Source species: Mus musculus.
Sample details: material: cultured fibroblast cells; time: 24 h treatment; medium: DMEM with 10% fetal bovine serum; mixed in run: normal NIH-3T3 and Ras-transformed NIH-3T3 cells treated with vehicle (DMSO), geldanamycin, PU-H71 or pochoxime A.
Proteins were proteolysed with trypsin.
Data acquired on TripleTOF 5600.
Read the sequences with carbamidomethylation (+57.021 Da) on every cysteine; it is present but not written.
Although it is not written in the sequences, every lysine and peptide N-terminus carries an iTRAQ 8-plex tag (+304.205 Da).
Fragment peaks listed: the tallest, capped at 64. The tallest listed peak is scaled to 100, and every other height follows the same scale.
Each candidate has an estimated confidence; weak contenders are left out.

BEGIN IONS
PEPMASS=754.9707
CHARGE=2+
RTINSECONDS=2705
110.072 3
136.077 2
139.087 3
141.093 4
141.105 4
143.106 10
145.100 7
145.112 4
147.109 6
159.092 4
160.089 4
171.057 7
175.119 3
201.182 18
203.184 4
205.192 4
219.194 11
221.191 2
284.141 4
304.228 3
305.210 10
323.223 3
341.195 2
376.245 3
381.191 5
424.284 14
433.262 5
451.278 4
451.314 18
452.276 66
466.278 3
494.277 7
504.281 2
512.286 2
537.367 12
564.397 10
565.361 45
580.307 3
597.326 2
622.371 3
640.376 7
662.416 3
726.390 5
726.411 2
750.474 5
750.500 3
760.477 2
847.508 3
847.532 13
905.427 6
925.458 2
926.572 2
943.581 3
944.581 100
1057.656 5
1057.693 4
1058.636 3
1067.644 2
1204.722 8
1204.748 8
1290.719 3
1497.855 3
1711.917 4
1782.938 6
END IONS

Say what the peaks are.
y1+ +K at 451.314; y2+ +L at 564.397; y3+ +W at 750.474; y4+ +P at 847.532; y5+ +P at 944.581; y6+ +I at 1057.656; b1+ +F at 452.276; b2+ +I at 565.361; b3+ +P at 662.416; b6+ +PWL at 1058.636; a1+ at 424.284; a2+ at 537.367; int. PPW at 381.191; Imm-W at 159.092; tag ion at 305.210

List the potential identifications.
* FIPPWLK (0.99)